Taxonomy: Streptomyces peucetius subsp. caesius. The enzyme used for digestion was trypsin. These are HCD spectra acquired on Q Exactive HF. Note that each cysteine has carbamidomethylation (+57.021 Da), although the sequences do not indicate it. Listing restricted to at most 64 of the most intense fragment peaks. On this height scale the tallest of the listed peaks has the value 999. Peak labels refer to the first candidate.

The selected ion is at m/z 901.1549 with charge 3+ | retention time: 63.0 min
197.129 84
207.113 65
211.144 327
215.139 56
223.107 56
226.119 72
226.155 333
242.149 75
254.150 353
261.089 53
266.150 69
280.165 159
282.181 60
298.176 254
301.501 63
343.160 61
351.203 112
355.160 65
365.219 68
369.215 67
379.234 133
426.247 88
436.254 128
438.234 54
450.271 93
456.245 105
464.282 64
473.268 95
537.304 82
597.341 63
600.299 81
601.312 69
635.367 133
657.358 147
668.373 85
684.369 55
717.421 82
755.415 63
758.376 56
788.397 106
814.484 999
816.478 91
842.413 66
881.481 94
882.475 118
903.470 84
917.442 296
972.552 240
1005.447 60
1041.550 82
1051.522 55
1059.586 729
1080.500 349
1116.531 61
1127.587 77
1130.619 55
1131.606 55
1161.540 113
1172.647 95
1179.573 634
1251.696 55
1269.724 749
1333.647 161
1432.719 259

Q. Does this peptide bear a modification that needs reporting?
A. No modifications to list.

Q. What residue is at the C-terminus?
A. Lysine, written K.

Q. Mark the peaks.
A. [(197.129, "internal VP"), (211.144, "internal PI"), (215.139, "internal TI"), (254.150, "internal VPG"), (261.089, "internal ME"), (266.150, "internal PPA"), (280.165, "internal PIS-H2O"), (282.181, "internal PAI"), (298.176, "internal PIS"), (343.160, "internal SASP"), (351.203, "internal PGVP"), (365.219, "y3"), (369.215, "internal PISA"), (379.234, "internal PPAI"), (436.254, "y4"), (450.271, "internal PPAIA"), (456.245, "internal PISAS"), (597.341, "internal PPAIAF"), (635.367, "y13(2+)"), (657.358, "b6"), (788.397, "b7"), (814.484, "y8"), (917.442, "b8"), (972.552, "y10"), (1059.586, "y11"), (1080.500, "b9"), (1179.573, "b10"), (1269.724, "y13"), (1333.647, "b12"), (1432.719, "b13")]

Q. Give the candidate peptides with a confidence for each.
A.
1) KANETIMEYVPGVPISASPPAIAFAK: 0.90

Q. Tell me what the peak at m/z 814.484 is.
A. Peak m/z 814.484 -> y8: the last 8 residues (PPAIAFAK), charge 1+.

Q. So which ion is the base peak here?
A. The peak at m/z 814.484 belongs to y8, i.e. the last 8 residues (PPAIAFAK), charge 1+.